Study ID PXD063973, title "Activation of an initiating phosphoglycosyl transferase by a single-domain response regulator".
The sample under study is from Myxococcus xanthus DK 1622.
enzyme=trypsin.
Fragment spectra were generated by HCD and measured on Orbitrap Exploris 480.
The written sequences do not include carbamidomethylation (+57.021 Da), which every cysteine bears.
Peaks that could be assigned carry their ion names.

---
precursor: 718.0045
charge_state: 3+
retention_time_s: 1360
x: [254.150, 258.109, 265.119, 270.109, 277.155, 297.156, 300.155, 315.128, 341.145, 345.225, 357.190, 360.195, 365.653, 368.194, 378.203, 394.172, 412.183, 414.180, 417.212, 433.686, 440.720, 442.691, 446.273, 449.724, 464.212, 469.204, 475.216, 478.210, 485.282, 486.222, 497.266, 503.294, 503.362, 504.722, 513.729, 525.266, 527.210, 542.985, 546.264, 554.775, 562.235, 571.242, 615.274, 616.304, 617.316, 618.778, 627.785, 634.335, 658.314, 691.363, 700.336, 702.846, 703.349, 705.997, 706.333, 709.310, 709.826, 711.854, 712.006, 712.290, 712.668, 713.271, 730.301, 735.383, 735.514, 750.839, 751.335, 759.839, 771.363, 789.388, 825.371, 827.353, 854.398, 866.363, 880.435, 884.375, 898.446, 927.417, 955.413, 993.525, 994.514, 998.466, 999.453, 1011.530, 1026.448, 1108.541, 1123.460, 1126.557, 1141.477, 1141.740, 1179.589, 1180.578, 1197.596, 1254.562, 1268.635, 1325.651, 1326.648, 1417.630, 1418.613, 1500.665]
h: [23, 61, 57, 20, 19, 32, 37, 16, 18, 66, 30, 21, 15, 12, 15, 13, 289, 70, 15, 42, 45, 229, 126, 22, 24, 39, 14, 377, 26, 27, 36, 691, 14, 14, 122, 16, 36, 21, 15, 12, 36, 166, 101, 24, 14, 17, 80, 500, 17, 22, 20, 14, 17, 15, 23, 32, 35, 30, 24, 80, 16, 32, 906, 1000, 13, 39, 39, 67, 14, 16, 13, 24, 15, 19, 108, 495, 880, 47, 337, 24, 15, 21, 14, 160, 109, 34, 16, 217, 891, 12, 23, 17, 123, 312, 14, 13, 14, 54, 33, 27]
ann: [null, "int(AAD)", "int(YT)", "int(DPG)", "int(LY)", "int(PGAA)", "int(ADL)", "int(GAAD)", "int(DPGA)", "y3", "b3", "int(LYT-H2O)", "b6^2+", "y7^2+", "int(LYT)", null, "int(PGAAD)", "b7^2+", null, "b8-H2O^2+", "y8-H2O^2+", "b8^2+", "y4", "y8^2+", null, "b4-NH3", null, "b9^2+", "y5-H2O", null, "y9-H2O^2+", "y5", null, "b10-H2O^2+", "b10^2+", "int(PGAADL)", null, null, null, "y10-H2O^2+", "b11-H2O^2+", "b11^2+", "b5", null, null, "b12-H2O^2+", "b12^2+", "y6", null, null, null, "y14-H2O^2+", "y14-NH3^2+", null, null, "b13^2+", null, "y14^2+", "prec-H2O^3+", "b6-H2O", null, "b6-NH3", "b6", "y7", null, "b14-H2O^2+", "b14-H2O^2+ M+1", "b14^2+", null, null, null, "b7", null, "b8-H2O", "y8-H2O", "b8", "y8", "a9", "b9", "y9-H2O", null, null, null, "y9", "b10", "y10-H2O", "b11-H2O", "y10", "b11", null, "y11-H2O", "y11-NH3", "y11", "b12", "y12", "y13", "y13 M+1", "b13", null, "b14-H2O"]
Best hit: RAEEEDPGAADLYTMGTVAR (high, 99%)
PTMs: none
Precursor mass error: +0.7 ppm
Backbone bonds with an ion: 14 of 19
Residues the ladder does not order: R1-E3, V18-R20